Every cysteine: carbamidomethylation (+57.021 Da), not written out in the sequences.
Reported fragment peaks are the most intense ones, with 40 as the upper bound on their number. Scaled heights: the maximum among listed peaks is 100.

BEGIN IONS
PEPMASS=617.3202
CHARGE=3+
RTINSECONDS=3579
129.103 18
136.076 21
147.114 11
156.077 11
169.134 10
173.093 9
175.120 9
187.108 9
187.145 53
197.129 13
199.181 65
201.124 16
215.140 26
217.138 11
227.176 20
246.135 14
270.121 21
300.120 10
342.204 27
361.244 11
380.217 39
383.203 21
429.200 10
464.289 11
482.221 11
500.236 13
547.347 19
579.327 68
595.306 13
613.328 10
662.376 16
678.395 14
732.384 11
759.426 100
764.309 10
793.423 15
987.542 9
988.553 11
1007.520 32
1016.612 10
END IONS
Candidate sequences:
- TILSSETMDIPDSVTIK 99%
Mods: none
Molecular formula: C79H136N18O30S
Monoisotopic mass: 1848.9390 Da
Precursor mass error: -0.1 ppm
Explained intensity: 45%
Bonds covered: 8 of 16
What each peak is: {"147.114": "y(1)", "361.244": "y(3)", "547.347": "y(5)", "662.376": "y(6)", "759.426": "y(7)", "380.217": "y(7) 2+", "987.542": "y(9)", "215.140": "b(2)", "732.384": "b(7)", "129.103": "y(1)-H2O", "197.129": "b(2)-H2O", "613.328": "b(6)-H2O", "187.145": "a(2)", "300.120": "internal PDS", "500.236": "internal PDSVT", "988.553": "y(9) isotope"}

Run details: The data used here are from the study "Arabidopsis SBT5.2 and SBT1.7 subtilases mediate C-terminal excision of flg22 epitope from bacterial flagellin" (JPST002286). Conditions of this sample: organism: Arabidopsis thaliana; strain: Columbia; material: submerged culture medium; genotype: wild type; medium: B5 liquid medium with 1% sucrose; extract: Lys-C/trypsin digest. Peptides were generated by digestion with trypsin. How were the spectra acquired? On Q Exactive, using HCD.